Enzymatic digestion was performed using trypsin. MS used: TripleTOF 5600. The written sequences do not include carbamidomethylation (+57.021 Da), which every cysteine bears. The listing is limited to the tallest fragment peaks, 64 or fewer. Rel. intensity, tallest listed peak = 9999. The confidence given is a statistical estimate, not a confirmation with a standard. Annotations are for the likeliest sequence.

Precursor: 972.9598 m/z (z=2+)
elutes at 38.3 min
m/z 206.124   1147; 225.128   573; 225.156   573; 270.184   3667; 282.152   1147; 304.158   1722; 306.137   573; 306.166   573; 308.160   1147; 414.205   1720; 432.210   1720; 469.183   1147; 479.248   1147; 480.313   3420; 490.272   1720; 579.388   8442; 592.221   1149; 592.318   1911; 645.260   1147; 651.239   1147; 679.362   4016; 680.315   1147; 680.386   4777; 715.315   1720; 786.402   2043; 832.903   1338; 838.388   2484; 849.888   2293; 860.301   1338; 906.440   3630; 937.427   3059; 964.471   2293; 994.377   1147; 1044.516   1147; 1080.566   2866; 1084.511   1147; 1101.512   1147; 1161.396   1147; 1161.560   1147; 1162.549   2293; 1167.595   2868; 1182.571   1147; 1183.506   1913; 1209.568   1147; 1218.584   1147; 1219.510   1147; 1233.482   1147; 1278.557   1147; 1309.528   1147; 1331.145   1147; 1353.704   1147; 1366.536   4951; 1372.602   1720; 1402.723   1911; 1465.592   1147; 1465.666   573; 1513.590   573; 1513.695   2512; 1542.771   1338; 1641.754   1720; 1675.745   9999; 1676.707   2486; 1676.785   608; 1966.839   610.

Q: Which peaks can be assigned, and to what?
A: y_4 at 432.210; y_8 at 994.377; y_11 at 1309.528; y_12 at 1366.536; y_13 at 1465.592; y_15 at 1675.745; b_3 at 270.184; b_5 at 480.313; b_6 at 579.388; b_11 at 1080.566; b_12 at 1167.595; b_13 at 1353.704; b_14 at 1513.695; b_15 at 1641.754; y_4-H2O at 414.205

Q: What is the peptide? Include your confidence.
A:
* GLVPLVGSNNESWCQGLD - near certain

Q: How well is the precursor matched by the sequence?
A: Since the calculated m/z is 972.9596, the error works out to +0.2 ppm.

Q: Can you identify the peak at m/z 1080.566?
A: m/z 1080.566 is assigned as b_11, that is, the first 11 residues (GLVPLVGSNNE), charge 1+.